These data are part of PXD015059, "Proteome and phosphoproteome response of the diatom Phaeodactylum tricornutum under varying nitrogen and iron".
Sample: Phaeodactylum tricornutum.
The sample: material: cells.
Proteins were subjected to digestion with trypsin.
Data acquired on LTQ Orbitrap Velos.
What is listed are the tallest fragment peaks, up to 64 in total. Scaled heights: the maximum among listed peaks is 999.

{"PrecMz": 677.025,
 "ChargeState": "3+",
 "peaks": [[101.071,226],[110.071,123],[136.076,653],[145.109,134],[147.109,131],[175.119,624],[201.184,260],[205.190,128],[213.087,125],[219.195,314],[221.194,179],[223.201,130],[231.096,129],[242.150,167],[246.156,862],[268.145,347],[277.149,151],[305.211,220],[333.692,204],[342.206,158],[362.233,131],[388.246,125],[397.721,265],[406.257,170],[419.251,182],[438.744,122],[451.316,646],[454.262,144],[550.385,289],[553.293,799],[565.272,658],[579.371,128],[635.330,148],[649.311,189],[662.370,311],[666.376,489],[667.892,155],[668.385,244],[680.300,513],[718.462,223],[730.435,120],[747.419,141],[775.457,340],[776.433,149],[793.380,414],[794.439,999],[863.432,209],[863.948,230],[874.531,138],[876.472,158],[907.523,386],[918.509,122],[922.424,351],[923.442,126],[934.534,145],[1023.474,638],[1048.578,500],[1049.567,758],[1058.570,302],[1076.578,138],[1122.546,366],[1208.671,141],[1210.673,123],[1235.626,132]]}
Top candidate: (itraq8)-TM(ox)LQIVTELDGFDAR (0.99)
Mods: an iTRAQ 8-plex tag on the N-terminus and oxidation on M2; Monoisotopic mass: 2028.0504 Da; Intensity explained: 47%; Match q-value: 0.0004
Assigned peaks: y1 = 175.119; y2 = 246.156; y5 = 565.272; y6 = 680.300; y7 = 793.380; y8 = 922.424; y9 = 1023.474; y10 = 1122.546; y11 = 1235.626; b1 = 406.257; b2 = 553.293; b3 = 666.376; b4 = 794.439; b5 = 907.523; b4-CH4SO = 730.435; b4-H2O = 776.433; int TE-H2O = 213.087; int TE = 231.096; int LQ = 242.150; immonium Q = 101.071; whole tag = 305.211